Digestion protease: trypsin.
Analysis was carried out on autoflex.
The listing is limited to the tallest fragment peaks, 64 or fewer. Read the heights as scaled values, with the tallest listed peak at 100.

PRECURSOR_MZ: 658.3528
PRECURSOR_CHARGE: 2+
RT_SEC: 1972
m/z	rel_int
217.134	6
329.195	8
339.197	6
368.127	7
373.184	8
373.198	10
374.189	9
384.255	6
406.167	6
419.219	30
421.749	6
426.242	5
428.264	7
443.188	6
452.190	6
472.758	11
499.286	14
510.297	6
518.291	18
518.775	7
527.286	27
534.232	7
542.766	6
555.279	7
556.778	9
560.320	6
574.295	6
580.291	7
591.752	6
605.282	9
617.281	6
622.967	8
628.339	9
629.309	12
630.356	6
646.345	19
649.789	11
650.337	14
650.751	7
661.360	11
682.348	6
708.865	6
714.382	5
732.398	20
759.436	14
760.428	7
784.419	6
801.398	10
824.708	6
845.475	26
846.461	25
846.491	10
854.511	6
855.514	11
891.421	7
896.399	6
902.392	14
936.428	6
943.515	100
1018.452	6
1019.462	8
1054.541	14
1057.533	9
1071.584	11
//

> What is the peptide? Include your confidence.
LMQPSLQVSQGK (99%)

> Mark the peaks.
217.13,a2
373.18,b3
419.22,y4
518.29,y5
527.29,y10-H2O++
628.34,y6-H2O
629.31,y6-NH3
646.35,y6
759.44,y7
846.46,y8
943.52,y9
1054.54,y10-NH3
1071.58,y10

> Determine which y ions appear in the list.
y4, y5, y6, y7, y8, y9 and y10.